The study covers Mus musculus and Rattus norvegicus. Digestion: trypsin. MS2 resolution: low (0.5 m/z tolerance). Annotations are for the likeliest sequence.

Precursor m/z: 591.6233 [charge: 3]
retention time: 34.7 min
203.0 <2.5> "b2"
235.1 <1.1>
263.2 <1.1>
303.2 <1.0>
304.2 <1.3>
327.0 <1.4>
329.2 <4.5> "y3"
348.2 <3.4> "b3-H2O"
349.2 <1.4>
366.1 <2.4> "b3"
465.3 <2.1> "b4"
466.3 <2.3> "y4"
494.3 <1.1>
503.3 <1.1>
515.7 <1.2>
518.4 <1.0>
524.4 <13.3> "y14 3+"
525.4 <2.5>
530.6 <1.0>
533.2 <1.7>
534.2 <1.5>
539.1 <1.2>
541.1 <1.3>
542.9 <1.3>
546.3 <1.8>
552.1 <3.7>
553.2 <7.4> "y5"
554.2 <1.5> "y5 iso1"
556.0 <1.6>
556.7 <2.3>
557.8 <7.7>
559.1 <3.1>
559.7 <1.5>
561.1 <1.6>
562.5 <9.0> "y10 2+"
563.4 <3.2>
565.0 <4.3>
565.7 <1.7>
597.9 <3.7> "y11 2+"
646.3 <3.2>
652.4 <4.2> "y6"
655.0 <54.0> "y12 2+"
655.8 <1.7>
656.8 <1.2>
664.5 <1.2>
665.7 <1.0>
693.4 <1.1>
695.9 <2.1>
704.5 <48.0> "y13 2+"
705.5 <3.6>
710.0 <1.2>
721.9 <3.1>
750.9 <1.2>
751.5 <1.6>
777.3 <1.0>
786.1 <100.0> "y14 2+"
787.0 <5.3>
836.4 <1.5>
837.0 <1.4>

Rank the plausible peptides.
TTYVNANEEVVSHPGR 0.99

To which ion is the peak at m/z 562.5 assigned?
m/z 562.5: y10 2+, the last 10 residues (NEEVVSHPGR), charge 2+.

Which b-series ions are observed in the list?
b2, b3 and b4.